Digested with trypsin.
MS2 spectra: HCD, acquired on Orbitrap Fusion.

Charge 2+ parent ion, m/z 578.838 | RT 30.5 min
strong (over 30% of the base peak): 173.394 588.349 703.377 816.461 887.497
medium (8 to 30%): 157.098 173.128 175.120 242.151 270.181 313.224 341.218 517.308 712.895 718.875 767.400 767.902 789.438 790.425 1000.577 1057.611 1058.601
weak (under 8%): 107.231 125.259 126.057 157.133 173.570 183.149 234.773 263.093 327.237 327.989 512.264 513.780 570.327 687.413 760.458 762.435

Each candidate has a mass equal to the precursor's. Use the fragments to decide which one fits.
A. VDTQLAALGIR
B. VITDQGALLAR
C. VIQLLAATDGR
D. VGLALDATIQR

D, sequence VGLALDATIQR. The counts of b and y ions that match are 2 for A, 2 for B, 5 for C and 11 for D.

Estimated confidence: almost certain, 99%
Peak labels:
ion	m/z
y1	175.120
y4	517.308
y5	588.349
y6	703.377
y7	816.461
y8	887.497
y9	1000.577
y10	1057.611
b2	157.098
b3	270.181
b4	341.218
a4	313.224
p-NH3²⁺	570.327
internal IQ	242.151